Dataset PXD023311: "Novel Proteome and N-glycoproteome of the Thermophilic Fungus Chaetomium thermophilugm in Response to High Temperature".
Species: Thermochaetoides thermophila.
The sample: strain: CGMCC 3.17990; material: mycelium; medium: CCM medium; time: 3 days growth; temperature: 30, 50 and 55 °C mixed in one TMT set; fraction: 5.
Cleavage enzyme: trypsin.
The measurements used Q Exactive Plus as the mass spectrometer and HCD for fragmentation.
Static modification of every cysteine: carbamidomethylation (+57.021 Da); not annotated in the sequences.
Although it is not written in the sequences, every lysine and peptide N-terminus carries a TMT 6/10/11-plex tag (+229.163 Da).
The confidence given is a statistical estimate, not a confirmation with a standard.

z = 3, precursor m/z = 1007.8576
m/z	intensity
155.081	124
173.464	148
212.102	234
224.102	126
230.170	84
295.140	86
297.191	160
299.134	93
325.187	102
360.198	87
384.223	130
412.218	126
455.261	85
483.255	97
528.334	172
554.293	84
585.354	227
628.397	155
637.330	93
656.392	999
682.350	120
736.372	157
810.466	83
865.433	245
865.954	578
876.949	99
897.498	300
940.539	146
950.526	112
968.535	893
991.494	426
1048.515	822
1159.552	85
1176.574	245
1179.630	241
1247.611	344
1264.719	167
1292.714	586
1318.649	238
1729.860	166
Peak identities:
360.198	y3 +GQR
736.372	y7
991.494	y10 +PGT
1048.515	y11 +G
1176.574	y12 +Q
1247.611	y13 +A
1318.649	y14 +A
1729.860	y19
865.433	y19++
528.334	b4
585.354	b5 +G
656.392	b6 +A
810.466	b8 +PG
897.498	b9 +S
968.535	b10 +A
1179.630	b13 +PGG
1292.714	b14 +L
1159.552	y12-NH3
950.526	b10-H2O
628.397	a6
940.539	a10
1264.719	a14
155.081	int PG
212.102	int PGG
299.134	int PGSG
325.187	int VGAP
384.223	int LAAQ
412.218	int PGSGL
483.255	int PGSGLA
230.170	intact tag
Leading candidate: AGAVGAPGSAPGGLPGSGLAAQGPGTGATFGQR
Certainty: 0.90
Chemical formula: C127[13C]4H210N39[15N]O42 | Calculated monoisotopic mass: 3020.5631 Da | Mass error: -4.0 ppm | Cleavages seen: 15 of 32 | Protein: Uncharacterized protein (CTHT_0062650, G0SE67) | Protein's organism: Chaetomium thermophilum